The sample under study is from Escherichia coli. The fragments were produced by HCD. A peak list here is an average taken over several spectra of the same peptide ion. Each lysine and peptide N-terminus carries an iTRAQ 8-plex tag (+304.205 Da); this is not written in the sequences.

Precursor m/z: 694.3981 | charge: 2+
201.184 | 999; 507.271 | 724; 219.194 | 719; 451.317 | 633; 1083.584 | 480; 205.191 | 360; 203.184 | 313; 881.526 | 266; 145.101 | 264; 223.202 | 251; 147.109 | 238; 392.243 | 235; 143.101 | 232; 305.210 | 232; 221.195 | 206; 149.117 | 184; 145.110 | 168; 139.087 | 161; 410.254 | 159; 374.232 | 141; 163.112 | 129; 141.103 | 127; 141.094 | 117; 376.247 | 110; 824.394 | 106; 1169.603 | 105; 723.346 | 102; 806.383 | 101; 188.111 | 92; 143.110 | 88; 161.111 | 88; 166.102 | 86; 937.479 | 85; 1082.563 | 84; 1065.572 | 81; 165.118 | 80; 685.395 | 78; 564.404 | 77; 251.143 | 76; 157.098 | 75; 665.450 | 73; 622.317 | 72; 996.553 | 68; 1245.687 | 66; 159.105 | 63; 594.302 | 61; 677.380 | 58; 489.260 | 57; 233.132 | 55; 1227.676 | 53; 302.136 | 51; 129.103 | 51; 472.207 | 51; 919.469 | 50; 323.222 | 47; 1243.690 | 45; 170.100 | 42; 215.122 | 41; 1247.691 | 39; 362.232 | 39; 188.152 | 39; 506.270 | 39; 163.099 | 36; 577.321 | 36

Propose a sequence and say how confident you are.
SN(+0.98)SETIK
Estimated confidence: 0.99

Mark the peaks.
305.210 -> intact tag; 392.243 -> b1; 451.317 -> y1; 489.260 -> b2-H2O; 507.271 -> b2; 564.404 -> y2; 594.302 -> b3; 665.450 -> y3; 685.395 -> p-H2O++; 723.346 -> b4; 806.383 -> b5-H2O; 824.394 -> b5; 881.526 -> y5; 919.469 -> b6-H2O; 937.479 -> b6; 996.553 -> y6

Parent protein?
Large ribosomal subunit protein uL24 (rplX, P60624), residues 98 to 104.

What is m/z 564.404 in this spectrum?
The signal at m/z 564.404 corresponds to y2, namely the last 2 residues (IK), charge 1+.